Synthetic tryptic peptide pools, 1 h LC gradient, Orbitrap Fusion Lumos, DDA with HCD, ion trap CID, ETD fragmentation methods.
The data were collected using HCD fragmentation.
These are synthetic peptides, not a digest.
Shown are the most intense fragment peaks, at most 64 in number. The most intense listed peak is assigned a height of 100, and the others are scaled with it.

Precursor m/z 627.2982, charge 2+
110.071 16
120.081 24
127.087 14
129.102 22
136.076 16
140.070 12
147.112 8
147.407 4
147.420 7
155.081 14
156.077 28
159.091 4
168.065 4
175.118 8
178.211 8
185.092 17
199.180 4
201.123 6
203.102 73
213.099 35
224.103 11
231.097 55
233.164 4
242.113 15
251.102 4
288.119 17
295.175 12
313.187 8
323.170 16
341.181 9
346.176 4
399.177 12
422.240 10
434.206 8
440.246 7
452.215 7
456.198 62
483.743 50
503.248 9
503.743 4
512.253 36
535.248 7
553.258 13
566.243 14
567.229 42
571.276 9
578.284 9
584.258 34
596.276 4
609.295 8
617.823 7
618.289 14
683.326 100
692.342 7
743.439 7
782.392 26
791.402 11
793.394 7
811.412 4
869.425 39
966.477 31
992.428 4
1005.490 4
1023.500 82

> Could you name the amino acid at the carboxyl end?
Histidine [H].

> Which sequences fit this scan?
  TEGPSVVQGWGH (99%)

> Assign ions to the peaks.
| m/z | ion |
|---|---|
| 156.077 | y1 |
| 213.099 | y2 |
| 399.177 | y3 |
| 456.198 | y4 |
| 584.258 | y5 |
| 683.326 | y6 |
| 782.392 | y7 |
| 869.425 | y8 |
| 966.477 | y9 |
| 483.743 | y9(2+) |
| 1023.500 | y10 |
| 512.253 | y10(2+) |
| 231.097 | b2 |
| 288.119 | b3 |
| 571.276 | b6 |
| 567.229 | y5-NH3 |
| 1005.490 | y10-H2O |
| 503.248 | y10-H2O(2+) |
| 503.743 | y10-NH3(2+) |
| 553.258 | b6-H2O |
| 203.102 | a2 |
| 618.289 | precursor-H2O(2+) |
| 127.087 | int. GP-CO |
| 155.081 | int. GP |
| 185.092 | int. PS |
| 224.103 | int. GPS-H2O |
| 242.113 | int. GPS |
| 341.181 | int. GPSV |
| 110.071 | immonium H |
| 159.091 | immonium W |

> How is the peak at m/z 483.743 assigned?
m/z 483.743 is due to y9(2+), that is, the last 9 residues (PSVVQGWGH), charge 2+.

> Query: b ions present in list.
b2, b3 and b6.

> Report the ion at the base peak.
m/z 683.326: y6, the last 6 residues (VQGWGH), charge 1+.

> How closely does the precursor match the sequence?
Error in ppm: -1.4 (calculated m/z 627.2991).